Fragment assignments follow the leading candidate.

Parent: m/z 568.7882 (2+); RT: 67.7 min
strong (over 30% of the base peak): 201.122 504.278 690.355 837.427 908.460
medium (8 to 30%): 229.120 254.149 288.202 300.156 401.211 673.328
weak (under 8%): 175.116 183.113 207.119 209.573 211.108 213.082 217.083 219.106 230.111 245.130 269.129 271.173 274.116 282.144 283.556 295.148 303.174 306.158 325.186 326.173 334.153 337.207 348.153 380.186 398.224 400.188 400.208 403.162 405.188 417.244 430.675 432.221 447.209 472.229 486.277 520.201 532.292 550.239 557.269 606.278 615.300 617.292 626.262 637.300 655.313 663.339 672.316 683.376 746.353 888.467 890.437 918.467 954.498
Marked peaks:
- 175.116: y1+
- 288.202: y2+
- 417.244: y3+
- 504.278: y4+
- 690.355: y5+
- 837.427: y6+
- 908.460: y7+
- 229.120: b2+
- 300.156: b3+
- 271.173: y2-NH3+
- 673.328: y5-NH3+
- 890.437: y7-H2O+
- 211.108: b2-H2O+
- 282.144: b3-H2O+
- 615.300: b5-H2O+
- 201.122: a2+
- 217.083: int(SE)
- 274.116: int(WS)
- 306.158: int(FW-CO)
- 334.153: int(FW)
- 403.162: int(WSE)
- 405.188: int(AFW)
Sequence: EVAFWSELR, 99%
PTMs: none; Matched intensity: 79%; Backbone bonds with an ion: 7 of 8; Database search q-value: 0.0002; Protein: Carboxylesterase 1D (Ces1d, P16303); Organism: Rattus norvegicus; Neutral mass: 1135.562 Da; Residues whose order the peaks leave open: E1-V2

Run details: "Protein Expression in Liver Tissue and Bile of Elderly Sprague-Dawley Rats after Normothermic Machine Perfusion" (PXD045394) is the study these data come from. Sample from Rattus norvegicus. The digestion used trypsin. Mass spectrometer used: impact II.